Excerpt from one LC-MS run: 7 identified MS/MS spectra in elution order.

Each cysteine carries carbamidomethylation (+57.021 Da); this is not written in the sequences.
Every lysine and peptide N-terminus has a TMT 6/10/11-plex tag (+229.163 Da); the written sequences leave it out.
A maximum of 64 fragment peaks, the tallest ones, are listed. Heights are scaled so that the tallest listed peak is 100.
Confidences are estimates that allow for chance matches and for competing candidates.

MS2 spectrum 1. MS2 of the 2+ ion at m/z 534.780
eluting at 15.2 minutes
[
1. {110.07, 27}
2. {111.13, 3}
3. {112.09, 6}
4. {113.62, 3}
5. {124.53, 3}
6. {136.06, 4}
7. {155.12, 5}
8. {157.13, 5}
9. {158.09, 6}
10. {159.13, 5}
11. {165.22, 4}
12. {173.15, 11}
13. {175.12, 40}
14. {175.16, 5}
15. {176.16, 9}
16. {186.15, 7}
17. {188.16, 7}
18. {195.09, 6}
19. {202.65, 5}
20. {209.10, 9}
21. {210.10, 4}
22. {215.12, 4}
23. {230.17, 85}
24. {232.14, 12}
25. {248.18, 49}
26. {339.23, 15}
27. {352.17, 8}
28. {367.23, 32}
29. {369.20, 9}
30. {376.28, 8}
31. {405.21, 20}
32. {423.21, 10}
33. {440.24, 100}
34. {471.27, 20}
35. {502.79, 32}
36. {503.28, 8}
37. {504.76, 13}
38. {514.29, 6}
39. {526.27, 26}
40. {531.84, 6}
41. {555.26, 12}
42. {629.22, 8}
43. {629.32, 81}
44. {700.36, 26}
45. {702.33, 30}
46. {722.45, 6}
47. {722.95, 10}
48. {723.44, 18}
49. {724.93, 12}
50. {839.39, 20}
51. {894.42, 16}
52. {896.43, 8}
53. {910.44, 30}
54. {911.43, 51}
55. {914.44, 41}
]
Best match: HFDAHGR
Confidence: 99%
Elemental formula: C44[13C]4H70N15[15N]O12
Explained intensity: 55%
Observed mass: 1067.545 Da
Fragment annotation:
* 110.07 = immonium H
* 112.09 = immonium R-NH3
* 158.09 = y1-NH3+
* 175.12 = y1+
* 195.09 = internal HG
* 209.10 = internal AH
* 215.12 = y2-NH3+
* 230.17 = tag ion
* 232.14 = y2+
* 339.23 = a1+
* 352.17 = y3-NH3+
* 367.23 = b1+
* 369.20 = y3+
* 423.21 = y4-NH3+
* 440.24 = y4+
* 514.29 = b2+
* 526.27 = precursor-NH3++
* 555.26 = y5+
* 629.32 = b3+
* 700.36 = b4+
* 702.33 = y6+

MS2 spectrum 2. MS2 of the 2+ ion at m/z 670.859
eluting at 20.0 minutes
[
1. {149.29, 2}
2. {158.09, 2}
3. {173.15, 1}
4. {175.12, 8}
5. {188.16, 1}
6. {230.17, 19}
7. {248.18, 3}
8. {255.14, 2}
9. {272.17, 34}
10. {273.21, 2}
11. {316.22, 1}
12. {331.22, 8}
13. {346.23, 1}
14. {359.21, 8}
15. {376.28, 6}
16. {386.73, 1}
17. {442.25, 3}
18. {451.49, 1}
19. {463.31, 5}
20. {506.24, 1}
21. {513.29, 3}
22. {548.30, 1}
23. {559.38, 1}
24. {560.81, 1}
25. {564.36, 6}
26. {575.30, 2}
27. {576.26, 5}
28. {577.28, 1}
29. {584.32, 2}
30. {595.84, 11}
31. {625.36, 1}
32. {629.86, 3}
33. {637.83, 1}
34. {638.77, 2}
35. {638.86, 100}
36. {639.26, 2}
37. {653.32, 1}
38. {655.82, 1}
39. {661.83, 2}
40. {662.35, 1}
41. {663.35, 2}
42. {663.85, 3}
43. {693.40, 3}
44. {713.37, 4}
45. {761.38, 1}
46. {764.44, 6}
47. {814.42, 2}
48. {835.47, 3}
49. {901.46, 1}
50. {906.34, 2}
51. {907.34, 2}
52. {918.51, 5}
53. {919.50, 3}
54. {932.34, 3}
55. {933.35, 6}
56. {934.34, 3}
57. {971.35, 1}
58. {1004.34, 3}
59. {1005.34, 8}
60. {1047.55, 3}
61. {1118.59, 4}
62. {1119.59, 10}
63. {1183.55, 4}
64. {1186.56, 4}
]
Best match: EM(ox)AAETSK
Confidence: 90%
Elemental formula: C50[13C]8H99N11[15N]2O20S
Explained intensity: 52%
Observed mass: 1339.703 Da
Fragment annotation:
* 230.17 = tag ion
* 331.22 = a1+
* 359.21 = b1+
* 376.28 = y1+
* 442.25 = b2-CH4SO+
* 463.31 = y2+
* 506.24 = b2+
* 513.29 = b3-CH4SO+
* 564.36 = y3+
* 577.28 = b3+
* 638.86 = precursor-CH4SO++
* 662.35 = precursor-NH3++
* 693.40 = y4+
* 764.44 = y5+
* 835.47 = y6+
* 918.51 = y7-CH4SO+

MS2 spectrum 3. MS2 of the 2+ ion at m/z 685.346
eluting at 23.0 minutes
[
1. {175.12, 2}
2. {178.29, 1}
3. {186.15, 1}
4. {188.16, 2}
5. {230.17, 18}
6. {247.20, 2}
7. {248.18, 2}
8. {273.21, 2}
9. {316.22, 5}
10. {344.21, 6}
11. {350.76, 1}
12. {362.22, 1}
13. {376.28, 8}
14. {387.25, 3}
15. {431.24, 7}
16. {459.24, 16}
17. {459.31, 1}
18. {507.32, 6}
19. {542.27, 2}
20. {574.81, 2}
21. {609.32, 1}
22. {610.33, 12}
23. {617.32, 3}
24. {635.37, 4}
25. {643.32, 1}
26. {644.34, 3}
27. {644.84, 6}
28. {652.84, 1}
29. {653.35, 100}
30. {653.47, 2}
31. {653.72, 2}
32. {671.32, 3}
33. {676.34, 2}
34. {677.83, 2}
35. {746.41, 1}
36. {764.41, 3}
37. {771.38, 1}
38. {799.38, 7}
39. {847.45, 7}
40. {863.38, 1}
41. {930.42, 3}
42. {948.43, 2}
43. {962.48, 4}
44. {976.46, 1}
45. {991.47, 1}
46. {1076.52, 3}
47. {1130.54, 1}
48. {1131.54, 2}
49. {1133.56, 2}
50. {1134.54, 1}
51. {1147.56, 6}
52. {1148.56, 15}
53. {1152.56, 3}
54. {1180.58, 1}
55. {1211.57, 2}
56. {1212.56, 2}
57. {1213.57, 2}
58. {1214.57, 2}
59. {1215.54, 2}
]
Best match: NDM(ox)EQMK
Confidence: 99%
Elemental formula: C50[13C]8H98N12[15N]2O19S2
Explained intensity: 66%
Observed mass: 1368.677 Da
Fragment annotation:
* 230.17 = tag ion
* 316.22 = a1+
* 344.21 = b1+
* 376.28 = y1+
* 431.24 = a2+
* 459.24 = b2+
* 507.32 = y2+
* 542.27 = b3-CH4SO+
* 635.37 = y3+
* 653.35 = precursor-CH4SO++
* 671.32 = b4-CH4SO+
* 676.34 = precursor-H2O++
* 746.41 = y4-H2O+
* 764.41 = y4+
* 799.38 = b5-CH4SO+
* 847.45 = y5-CH4SO+
* 863.38 = b5+
* 930.42 = b6-CH4SO+
* 962.48 = y6-CH4SO+

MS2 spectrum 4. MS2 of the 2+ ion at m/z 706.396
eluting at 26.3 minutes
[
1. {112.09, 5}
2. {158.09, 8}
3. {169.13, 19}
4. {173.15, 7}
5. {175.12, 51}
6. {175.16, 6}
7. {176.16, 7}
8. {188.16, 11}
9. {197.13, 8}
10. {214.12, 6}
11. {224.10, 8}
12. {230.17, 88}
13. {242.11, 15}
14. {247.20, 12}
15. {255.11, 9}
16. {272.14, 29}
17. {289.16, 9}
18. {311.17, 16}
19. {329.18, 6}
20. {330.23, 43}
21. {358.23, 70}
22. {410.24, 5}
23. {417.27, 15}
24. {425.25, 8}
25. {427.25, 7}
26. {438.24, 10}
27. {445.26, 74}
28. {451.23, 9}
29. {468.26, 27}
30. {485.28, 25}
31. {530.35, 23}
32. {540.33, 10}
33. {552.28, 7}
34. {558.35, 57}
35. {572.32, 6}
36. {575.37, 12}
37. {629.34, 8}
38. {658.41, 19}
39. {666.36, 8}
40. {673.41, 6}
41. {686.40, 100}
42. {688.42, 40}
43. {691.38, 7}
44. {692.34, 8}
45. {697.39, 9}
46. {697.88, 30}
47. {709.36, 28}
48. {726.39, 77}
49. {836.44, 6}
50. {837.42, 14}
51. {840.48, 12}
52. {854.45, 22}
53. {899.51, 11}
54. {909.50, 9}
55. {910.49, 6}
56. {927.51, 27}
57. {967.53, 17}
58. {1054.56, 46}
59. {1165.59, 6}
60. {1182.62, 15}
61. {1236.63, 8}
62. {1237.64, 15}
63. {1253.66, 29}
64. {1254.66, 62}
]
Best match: QSIQPGSPVNR
Confidence: 99%
Elemental formula: C57[13C]4H103N18[15N]O19
Explained intensity: 79%
Observed mass: 1410.777 Da
Fragment annotation:
* 112.09 = immonium R-NH3
* 158.09 = y1-NH3+
* 169.13 = internal PV-CO
* 175.12 = y1+
* 197.13 = internal PV
* 214.12 = internal VN
* 224.10 = internal PGS-H2O
* 230.17 = tag ion
* 242.11 = internal PGS
* 272.14 = y2-NH3+
* 289.16 = y2+
* 311.17 = internal PVN
* 329.18 = internal SIQ
* 330.23 = a1+
* 358.23 = b1+
* 417.27 = a2+
* 427.25 = b2-H2O+
* 438.24 = internal PGSPV
* 445.26 = b2+
* 468.26 = y4-NH3+
* 485.28 = y4+
* 530.35 = a3+
* 540.33 = b3-H2O+
* 552.28 = internal PGSPVN
* 558.35 = b3+
* 572.32 = y5+
* 629.34 = y6+
* 658.41 = a4+
* 686.40 = b4+
* 697.39 = precursor-H2O++
* 697.88 = precursor-NH3++
* 709.36 = y7-NH3+
* 726.39 = y7+
* 836.44 = y8-H2O+
* 837.42 = y8-NH3+
* 840.48 = b6+
* 854.45 = y8+
* 899.51 = a7+
* 909.50 = b7-H2O+
* 910.49 = b7-NH3+
* 927.51 = b7+
* 967.53 = y9+
* 1054.56 = y10+

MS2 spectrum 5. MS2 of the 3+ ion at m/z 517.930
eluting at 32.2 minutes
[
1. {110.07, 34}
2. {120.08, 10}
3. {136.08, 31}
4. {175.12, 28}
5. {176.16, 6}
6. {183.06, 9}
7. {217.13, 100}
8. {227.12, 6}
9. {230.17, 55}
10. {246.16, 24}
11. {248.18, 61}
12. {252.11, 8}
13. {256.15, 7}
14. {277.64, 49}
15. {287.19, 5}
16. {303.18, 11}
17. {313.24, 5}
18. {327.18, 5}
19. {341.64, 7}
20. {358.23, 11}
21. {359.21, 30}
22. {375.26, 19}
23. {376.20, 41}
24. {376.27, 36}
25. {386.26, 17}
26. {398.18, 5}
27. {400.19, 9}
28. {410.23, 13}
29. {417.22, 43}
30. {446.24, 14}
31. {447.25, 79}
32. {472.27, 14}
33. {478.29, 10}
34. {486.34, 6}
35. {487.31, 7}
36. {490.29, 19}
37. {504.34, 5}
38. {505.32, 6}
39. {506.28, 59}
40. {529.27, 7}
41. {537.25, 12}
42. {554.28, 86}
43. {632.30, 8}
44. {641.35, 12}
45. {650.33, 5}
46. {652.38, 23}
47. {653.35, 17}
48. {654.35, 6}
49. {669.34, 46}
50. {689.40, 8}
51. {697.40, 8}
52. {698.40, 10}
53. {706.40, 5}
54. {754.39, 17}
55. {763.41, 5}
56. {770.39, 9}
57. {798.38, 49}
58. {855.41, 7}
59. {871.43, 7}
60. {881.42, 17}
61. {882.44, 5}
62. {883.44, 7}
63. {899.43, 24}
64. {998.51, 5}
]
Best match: EFYETVHNQR
Confidence: 99%
Elemental formula: C66[13C]4H103N18[15N]O21
Explained intensity: 52%
Observed mass: 1550.768 Da
Fragment annotation:
* 110.07 = immonium H
* 120.08 = immonium F
* 136.08 = immonium Y
* 175.12 = y1+
* 230.17 = tag ion
* 252.11 = internal HN
* 277.64 = y4++
* 303.18 = y2+
* 327.18 = y5++
* 359.21 = b1+
* 400.19 = y3-NH3+
* 417.22 = y3+
* 478.29 = a2+
* 506.28 = b2+
* 537.25 = y4-NH3+
* 554.28 = y4+
* 641.35 = a3+
* 653.35 = y5+
* 669.34 = b3+
* 754.39 = y6+
* 770.39 = a4+
* 798.38 = b4+
* 881.42 = b5-H2O+
* 883.44 = y7+
* 899.43 = b5+
* 998.51 = b6+

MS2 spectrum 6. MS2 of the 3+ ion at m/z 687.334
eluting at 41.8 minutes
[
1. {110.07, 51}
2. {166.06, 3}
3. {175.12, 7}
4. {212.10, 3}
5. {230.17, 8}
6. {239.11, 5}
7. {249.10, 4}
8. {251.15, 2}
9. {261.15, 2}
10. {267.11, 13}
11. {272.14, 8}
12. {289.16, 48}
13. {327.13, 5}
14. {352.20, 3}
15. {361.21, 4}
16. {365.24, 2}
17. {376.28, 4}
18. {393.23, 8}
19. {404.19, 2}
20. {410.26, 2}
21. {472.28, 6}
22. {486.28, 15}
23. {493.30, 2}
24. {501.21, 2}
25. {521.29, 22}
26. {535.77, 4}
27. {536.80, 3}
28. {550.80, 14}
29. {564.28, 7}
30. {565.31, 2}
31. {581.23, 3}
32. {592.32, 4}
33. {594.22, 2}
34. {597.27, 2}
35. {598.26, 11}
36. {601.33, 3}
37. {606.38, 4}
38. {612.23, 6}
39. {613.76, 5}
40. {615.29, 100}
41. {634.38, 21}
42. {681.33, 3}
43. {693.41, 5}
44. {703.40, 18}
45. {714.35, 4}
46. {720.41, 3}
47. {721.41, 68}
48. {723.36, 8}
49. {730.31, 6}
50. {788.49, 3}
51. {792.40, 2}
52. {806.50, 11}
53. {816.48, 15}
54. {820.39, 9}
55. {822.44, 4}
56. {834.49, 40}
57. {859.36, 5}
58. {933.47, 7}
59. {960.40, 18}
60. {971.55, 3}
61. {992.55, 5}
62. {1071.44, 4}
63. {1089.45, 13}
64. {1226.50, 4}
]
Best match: YQLSIHETEDPNDNR
Confidence: 99%
Elemental formula: C84[13C]4H135N24[15N]O32
Explained intensity: 89%
Observed mass: 2058.980 Da
Fragment annotation:
* 110.07 = immonium H
* 175.12 = y1+
* 212.10 = internal PN
* 230.17 = tag ion
* 239.11 = internal HE-CO
* 249.10 = internal HE-H2O
* 251.15 = internal IH
* 267.11 = internal HE
* 272.14 = y2-NH3+
* 289.16 = y2+
* 327.13 = internal DPN
* 365.24 = a1+
* 393.23 = b1+
* 404.19 = y3+
* 486.28 = b6++
* 493.30 = a2+
* 501.21 = y4-NH3+
* 521.29 = b2+
* 550.80 = b7++
* 592.32 = b8-H2O++
* 597.27 = y5-H2O+
* 598.26 = y5-NH3+
* 601.33 = b8++
* 606.38 = a3+
* 613.76 = y10++
* 615.29 = y5+
* 634.38 = b3+
* 681.33 = precursor-H2O+++
* 693.41 = a4+
* 703.40 = b4-H2O+
* 714.35 = b10-H2O++
* 721.41 = b4+
* 723.36 = b10++
* 730.31 = y6+
* 806.50 = a5+
* 816.48 = b5-H2O+
* 820.39 = b12-NH3++
* 834.49 = b5+
* 859.36 = y7+
* 960.40 = y8+
* 971.55 = b6+
* 1071.44 = y9-H2O+
* 1089.45 = y9+
* 1226.50 = y10+

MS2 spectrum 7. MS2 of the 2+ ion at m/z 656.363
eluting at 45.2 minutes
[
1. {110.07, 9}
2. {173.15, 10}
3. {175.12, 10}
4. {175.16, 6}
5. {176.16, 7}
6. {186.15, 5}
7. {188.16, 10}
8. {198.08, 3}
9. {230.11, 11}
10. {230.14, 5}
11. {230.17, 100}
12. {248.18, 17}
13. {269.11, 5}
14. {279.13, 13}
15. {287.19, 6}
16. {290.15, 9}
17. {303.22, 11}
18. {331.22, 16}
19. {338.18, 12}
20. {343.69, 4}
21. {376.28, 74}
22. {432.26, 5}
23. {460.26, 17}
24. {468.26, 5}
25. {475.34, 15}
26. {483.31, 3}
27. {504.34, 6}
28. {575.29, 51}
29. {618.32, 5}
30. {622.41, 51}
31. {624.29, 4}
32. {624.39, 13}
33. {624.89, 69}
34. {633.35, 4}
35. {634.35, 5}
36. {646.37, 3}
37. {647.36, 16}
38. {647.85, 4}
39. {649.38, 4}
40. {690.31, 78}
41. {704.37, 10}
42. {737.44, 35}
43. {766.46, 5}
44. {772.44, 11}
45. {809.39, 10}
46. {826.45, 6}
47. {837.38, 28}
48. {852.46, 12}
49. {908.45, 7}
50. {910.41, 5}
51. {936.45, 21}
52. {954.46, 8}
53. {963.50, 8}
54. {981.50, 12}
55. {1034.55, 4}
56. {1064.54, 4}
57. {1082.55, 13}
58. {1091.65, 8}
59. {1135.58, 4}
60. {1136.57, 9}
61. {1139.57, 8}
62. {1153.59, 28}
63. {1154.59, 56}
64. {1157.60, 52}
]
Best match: TEDDFVK
Confidence: 99%
Elemental formula: C53[13C]8H96N10[15N]2O19
Explained intensity: 53%
Observed mass: 1310.711 Da
Fragment annotation:
* 230.17 = tag ion
* 303.22 = a1+
* 331.22 = b1+
* 376.28 = y1+
* 432.26 = a2+
* 460.26 = b2+
* 475.34 = y2+
* 575.29 = b3+
* 622.41 = y3+
* 647.36 = precursor-H2O++
* 647.85 = precursor-NH3++
* 690.31 = b4+
* 737.44 = y4+
* 809.39 = a5+
* 837.38 = b5+
* 852.46 = y5+
* 936.45 = b6+
* 963.50 = y6-H2O+
* 981.50 = y6+

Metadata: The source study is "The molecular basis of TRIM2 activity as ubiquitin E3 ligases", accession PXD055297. Species in the dataset: Homo sapiens and Mus musculus. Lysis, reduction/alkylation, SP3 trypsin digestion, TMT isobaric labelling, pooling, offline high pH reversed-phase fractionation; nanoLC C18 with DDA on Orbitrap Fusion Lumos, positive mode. The sample: method: TMT isobaric labelling, high pH reversed-phase fractionation, nanoLC-MS/MS DDA; fraction: fraction 7. Digested with trypsin. Fragmentation was carried out by HCD.